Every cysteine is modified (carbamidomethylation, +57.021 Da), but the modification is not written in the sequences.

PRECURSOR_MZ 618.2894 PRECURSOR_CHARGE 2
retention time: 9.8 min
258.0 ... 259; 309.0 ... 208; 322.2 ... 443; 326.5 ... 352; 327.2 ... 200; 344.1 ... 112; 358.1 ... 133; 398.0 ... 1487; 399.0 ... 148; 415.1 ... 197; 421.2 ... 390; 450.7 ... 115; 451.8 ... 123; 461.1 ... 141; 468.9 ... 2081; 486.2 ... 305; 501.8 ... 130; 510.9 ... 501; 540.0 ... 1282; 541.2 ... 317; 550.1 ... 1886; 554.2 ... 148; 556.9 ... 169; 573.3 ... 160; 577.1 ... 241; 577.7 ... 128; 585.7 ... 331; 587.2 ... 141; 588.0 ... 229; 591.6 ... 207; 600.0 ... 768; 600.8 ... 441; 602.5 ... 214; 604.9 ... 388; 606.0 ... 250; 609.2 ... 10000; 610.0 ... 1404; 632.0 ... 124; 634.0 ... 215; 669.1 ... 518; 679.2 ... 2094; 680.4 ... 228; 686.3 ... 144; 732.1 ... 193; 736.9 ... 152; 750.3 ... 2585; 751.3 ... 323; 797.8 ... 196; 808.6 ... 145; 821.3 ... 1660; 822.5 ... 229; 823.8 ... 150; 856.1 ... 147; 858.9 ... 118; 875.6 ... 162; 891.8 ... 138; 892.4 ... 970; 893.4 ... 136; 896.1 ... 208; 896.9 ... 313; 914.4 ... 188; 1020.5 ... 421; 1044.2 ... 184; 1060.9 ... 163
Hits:
#1 QSQAAAEEVM[Oxidation]R	confident, 99%
Modifications: oxidation on M10
Theoretical neutral mass: 1234.5612 Da
Intensity explained: 62%
Protein's organism: Akkermansia muciniphila
Ion assignments:
322.2 y2 +M[Oxidation]R
421.2 y3 +V
550.1 y4 +E
679.2 y5 +E
750.3 y6 +A
821.3 y7 +A
892.4 y8 +A
1020.5 y9 +Q
510.9 y9 2+
486.2 b5
540.0 b6-NH3
609.2 p-H2O 2+
541.2 b6-NH3 isotope
680.4 y5 isotope
751.3 y6 isotope
822.5 y7 isotope
893.4 y8 isotope

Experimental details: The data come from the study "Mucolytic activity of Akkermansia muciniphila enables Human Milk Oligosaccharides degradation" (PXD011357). The sample under study is from Akkermansia muciniphila ATCC BAA-835. Experimental condition: strain: Muc T (ATCC BAA-835); material: cells; genotype: wild type; medium: basal medium with 0.5% purified mucin; time: 15 h. The sample was digested using trypsin. Instrument used: LTQ Orbitrap. Fragmentation used: CID. The fragment scans are low resolution (about ±0.5 m/z).